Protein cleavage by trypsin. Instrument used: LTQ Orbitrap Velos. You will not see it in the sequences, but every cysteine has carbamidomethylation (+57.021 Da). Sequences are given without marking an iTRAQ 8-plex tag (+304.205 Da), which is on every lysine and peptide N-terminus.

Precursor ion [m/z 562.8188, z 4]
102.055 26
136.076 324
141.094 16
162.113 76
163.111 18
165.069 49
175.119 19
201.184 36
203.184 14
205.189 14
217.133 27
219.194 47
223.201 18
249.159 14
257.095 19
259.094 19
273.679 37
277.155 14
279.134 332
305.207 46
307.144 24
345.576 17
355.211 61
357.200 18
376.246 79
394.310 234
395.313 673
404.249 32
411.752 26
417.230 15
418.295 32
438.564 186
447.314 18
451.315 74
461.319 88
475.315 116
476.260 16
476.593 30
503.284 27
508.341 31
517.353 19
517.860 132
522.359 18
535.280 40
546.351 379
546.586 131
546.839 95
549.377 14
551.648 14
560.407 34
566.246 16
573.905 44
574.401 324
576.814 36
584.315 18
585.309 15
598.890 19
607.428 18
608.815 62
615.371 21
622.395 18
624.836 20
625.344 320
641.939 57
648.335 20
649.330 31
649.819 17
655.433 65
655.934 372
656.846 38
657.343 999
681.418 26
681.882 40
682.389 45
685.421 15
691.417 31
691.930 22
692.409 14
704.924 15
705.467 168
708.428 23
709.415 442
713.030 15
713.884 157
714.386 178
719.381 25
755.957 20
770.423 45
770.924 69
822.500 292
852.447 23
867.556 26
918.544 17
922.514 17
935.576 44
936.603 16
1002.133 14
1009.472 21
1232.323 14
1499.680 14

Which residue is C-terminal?
Residue: arginine (R).

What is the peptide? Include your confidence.
AVAYLLPFM(+15.99)DAEKR, 0.99

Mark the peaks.
y1 +R (175.119) | y4²⁺ +AEK (404.249) | y5 +D (922.514) | y6²⁺ +M(+15.99) (535.280) | y7²⁺ +F (608.815) | y8²⁺ +P (657.343) | y8³⁺ (438.564) | y9²⁺ +L (713.884) | y9³⁺ (476.260) | y10²⁺ +L (770.423) | b1 +A (376.246) | b2 +V (475.315) | b3 +A (546.351) | b4 +Y (709.415) | b5 +L (822.500) | b6 +L (935.576) | y6-CH4SO²⁺ (503.284) | y7-CH4SO²⁺ (576.814) | y8-CH4SO²⁺ (625.344) | y8-H2O²⁺ (648.335) | y9-CH4SO²⁺ (681.882) | a2 (447.314) | a4 (681.418) | internal-YL-CO (249.159) | internal-YL (277.155) | immonium E (102.055) | immonium Y (136.076) | y9-CH4SO²⁺ 13C (682.389) | y9²⁺ 13C (714.386) | y10²⁺ 13C (770.924)

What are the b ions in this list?
b1, b2, b3, b4, b5 and b6.

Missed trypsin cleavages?
1, after K13.

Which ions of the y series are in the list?
y1, y4, y5, y6, y7, y8, y9 and y10.